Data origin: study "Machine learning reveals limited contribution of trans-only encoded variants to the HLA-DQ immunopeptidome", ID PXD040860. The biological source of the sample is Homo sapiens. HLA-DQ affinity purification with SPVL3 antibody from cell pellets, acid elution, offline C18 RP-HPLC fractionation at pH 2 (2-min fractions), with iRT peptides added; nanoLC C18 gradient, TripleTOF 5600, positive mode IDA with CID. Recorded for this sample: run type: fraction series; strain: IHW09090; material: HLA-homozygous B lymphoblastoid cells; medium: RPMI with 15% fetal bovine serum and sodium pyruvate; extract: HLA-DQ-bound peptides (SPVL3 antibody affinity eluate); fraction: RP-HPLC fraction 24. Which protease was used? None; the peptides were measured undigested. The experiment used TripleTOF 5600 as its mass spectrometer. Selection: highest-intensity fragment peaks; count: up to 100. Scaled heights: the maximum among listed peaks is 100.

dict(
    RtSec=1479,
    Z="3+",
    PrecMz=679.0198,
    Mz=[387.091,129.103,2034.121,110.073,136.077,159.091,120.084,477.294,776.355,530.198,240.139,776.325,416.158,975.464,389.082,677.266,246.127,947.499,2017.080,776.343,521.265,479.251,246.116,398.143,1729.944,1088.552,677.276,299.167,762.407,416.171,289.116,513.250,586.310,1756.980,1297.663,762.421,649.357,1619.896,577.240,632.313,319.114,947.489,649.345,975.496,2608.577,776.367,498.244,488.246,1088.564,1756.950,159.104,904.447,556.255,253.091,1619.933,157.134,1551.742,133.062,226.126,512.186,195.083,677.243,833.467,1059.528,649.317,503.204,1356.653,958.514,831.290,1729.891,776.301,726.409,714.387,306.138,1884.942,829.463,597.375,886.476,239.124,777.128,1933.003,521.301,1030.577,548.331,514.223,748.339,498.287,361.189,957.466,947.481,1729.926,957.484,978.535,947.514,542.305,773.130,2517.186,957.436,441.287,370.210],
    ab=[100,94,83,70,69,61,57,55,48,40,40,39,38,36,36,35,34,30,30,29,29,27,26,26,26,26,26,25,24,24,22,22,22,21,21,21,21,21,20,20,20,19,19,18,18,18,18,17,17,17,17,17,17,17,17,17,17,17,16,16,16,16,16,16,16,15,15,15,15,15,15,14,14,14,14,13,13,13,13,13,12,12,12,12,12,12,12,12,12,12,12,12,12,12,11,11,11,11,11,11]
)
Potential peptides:
* YDHNFVKAINAIQKSWT (0.99)
Modified residues: none | Formula: C94H139N25O26 | Error: +2.6 ppm | Explained intensity: 31% | Bonds covered: 12 of 16 | Source protein: Dipeptidyl peptidase 1 (CTSC, P53634) | Observed mass: 2034.038 Da
Labelled peaks: 110.073 [imm(H)]; 136.077 [imm(Y)]; 159.091 [imm(W)]; 530.198 [b4]; 416.158 [b3]; 975.464 [b8]; 677.266 [b5]; 947.499 [y8]; 776.343 [b6]; 521.265 [y4]; 398.143 [b3-H2O]; 1088.552 [b9]; 762.421 [y6]; 1619.896 [y14]; 632.313 [y5-NH3]; 498.244 [HNFV internal]; 488.246 [b8 2+]; 1756.950 [y15]; 904.447 [b7]; 512.186 [b4-H2O]; 833.467 [y7]; 1729.891 [b15]; 748.339 [a6]; 361.189 [NFV internal]; 957.466 [b8-H2O]; 947.481 [a8]; 441.287 [AIQK internal]; 370.210 [AINA internal]